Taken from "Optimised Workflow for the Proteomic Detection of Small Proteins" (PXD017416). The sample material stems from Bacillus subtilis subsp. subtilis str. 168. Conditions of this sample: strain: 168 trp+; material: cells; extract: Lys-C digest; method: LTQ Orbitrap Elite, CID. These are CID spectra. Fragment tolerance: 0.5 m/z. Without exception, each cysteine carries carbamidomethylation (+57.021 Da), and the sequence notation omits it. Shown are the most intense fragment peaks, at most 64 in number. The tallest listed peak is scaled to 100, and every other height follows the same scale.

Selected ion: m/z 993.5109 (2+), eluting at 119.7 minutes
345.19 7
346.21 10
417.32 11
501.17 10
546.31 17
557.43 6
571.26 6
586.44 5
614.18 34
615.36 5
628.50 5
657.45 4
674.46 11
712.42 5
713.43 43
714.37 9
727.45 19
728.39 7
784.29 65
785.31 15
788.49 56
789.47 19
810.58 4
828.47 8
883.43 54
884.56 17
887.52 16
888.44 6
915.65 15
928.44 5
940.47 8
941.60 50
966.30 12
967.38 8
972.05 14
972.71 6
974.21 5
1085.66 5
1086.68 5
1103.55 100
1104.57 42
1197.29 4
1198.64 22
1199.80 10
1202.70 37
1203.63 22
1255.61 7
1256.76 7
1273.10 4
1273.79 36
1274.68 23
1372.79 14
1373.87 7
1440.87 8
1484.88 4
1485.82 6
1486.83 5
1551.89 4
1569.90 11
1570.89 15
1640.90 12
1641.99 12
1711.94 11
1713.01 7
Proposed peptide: (carb)-LSGAEIVAVTDVNQEAAQK (0.90)
Molecular formula: C83H140N24O32; Precursor mass error: +0.4 ppm; Intensity explained: 80%; Cleavages seen: 13 of 18; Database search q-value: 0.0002; Residues whose order the peaks leave open: S2-E5, T10-D11, Q18-K19
Peak annotations:
345.19 7 unassigned
346.21 10 y(3)
417.32 11 y(4)
501.17 10 b(5)
546.31 17 y(5)
557.43 6 unassigned
571.26 6 unassigned
586.44 5 a(6)
614.18 34 b(6)
615.36 5 b(6) isotope
628.50 5 y(12)-H2O²⁺
657.45 4 y(6)-NH3
674.46 11 y(6)
712.42 5 unassigned
713.43 43 b(7)
714.37 9 b(7) isotope
727.45 19 unassigned
728.39 7 unassigned
784.29 65 b(8)
785.31 15 b(8) isotope
788.49 56 y(7)
789.47 19 y(7) isotope
810.58 4 unassigned
828.47 8 unassigned
883.43 54 b(9)
884.56 17 b(9) isotope
887.52 16 y(8)
888.44 6 y(8) isotope
915.65 15 y(18)²⁺
928.44 5 unassigned
940.47 8 unassigned
941.60 50 unassigned
966.30 12 unassigned
967.38 8 unassigned
972.05 14 unassigned
972.71 6 unassigned
974.21 5 unassigned
1085.66 5 y(10)-H2O
1086.68 5 unassigned
1103.55 100 y(10)
1104.57 42 y(10) isotope
1197.29 4 unassigned
1198.64 22 b(12)
1199.80 10 b(12) isotope
1202.70 37 y(11)
1203.63 22 y(11) isotope
1255.61 7 y(12)-H2O
1256.76 7 y(12)-H2O isotope
1273.10 4 unassigned
1273.79 36 y(12)
1274.68 23 y(12) isotope
1372.79 14 y(13)
1373.87 7 y(13) isotope
1440.87 8 b(14)
1484.88 4 unassigned
1485.82 6 y(14)
1486.83 5 y(14) isotope
1551.89 4 b(15)-H2O
1569.90 11 b(15)
1570.89 15 unassigned
1640.90 12 b(16)
1641.99 12 b(16) isotope
1711.94 11 b(17)
1713.01 7 b(17) isotope